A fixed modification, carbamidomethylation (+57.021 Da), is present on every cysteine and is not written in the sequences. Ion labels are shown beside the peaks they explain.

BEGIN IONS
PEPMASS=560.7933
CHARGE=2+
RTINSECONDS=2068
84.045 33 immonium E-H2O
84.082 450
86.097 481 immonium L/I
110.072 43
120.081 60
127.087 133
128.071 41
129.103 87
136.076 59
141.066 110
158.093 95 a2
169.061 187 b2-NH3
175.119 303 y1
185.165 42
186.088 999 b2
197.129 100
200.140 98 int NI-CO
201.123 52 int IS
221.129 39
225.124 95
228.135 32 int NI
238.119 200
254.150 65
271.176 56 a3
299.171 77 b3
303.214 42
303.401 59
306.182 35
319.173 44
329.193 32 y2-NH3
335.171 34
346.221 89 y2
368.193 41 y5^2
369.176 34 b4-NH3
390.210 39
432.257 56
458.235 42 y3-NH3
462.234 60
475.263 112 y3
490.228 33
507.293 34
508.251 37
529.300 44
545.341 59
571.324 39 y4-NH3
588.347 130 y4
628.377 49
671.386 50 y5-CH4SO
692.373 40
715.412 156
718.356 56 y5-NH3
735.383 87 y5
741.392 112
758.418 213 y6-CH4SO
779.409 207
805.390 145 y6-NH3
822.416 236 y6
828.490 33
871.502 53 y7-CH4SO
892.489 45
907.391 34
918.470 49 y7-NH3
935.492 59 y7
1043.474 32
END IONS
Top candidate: ANISM(ox)IEK(carb)R
Assignment confidence: probable
Modifications: oxidation on M5 and carbamylation on K8; Bond coverage: 7 of 8; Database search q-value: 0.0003; Protein match: Putative transcriptional regulatory protein MMP0086 (MMP0086, Q6M132); Protein's organism: Methanococcus maripaludis; Neutral mass: 1119.572 Da

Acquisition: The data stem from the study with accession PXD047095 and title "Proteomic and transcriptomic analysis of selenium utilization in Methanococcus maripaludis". The analysed material came from Methanococcus maripaludis. The sample: strain: JJ (DSM 2067); genome: CP026606; material: cells; medium: McSe medium. Enzyme: trypsin. Fragmentation: HCD; instrument: Q Exactive.